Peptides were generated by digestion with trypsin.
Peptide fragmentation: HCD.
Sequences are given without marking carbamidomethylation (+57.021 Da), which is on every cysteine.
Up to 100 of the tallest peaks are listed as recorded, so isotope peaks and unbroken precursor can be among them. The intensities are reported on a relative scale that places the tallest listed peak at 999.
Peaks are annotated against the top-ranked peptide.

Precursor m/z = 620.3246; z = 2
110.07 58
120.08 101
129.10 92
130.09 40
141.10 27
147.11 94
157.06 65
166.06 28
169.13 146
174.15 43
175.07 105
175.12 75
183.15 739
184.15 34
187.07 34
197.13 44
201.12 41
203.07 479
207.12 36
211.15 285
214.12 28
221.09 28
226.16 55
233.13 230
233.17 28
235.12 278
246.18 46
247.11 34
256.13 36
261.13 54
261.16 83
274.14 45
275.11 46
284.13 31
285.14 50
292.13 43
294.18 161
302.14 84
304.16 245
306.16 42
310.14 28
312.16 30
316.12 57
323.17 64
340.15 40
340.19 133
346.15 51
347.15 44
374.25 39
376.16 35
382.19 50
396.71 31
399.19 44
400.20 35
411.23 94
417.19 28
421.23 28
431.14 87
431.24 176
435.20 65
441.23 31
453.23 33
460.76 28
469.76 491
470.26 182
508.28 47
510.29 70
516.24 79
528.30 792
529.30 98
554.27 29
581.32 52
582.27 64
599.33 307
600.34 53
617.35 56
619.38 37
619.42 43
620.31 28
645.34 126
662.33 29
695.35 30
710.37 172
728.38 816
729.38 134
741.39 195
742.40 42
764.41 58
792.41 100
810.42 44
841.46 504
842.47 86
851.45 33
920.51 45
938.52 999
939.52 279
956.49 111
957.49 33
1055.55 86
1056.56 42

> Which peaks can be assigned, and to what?
y1	147.11
y2	294.18
y3	431.24
y4	528.30
y5	599.33
y6	728.38
y7	841.46
y7++	421.23
y8	938.52
y8++	469.76
b2	203.07
b3	302.14
b4	399.19
y1-H2O	129.10
y1-NH3	130.09
y4-H2O	510.29
b3-H2O	284.13
a2	175.07
a3	274.14
VP-CO internal	169.13
PI-CO internal	183.15
VP internal	197.13
PH-CO internal	207.12
PI internal	211.15
PH internal	235.12
HF internal	285.14
APH internal	306.16
DVP internal	312.16
PIQ(deam) internal	340.19
PHF internal	382.19
PIQ(deam)A internal	411.23
Q(deam)APH internal	435.20
APHF internal	453.23
PIQ(deam)AP internal	508.28
PIQ(deam)APH internal	645.34
imm. H	110.07
imm. F	120.08
PI-CO internal isotope	184.15
y8++ isotope	470.26
y4 isotope	529.30
y5 isotope	600.34
y6 isotope	729.38
y7 isotope	842.47
y8 isotope	939.52

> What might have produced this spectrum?
SDVPIQ(deam)APHFK, very strong

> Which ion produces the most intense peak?
m/z 938.52 is assigned as y8, that is, the last 8 residues (PIQAPHFK), charge 1+.